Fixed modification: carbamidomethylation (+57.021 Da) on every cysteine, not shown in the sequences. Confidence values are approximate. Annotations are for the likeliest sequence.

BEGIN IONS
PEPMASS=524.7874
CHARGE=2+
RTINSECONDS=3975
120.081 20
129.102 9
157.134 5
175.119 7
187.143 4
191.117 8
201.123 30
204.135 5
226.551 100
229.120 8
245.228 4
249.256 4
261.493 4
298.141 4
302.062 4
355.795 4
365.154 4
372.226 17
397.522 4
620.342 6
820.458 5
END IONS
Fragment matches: y2 at 204.135; y4 at 372.226; y6 at 620.342; y8 at 820.458; b2 at 229.120; y1-H2O at 129.102; b3-H2O at 298.141; a2 at 201.123; F immonium at 120.081
Best candidate: DLSITFPAGK
Certainty: fairly high
Modified residues: none
Formula: C48H77N11O15
Calculated mass: 1047.5601 Da
Mass error: +0.2 ppm
Share of listed intensity explained: 41%
Backbone bonds with an ion: 4 of 9
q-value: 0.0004

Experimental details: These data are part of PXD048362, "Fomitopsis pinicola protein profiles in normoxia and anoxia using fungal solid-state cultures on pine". The sample was obtained from Fomitopsis pinicola. Digestion was done with trypsin. Instrument: Orbitrap Exploris 480.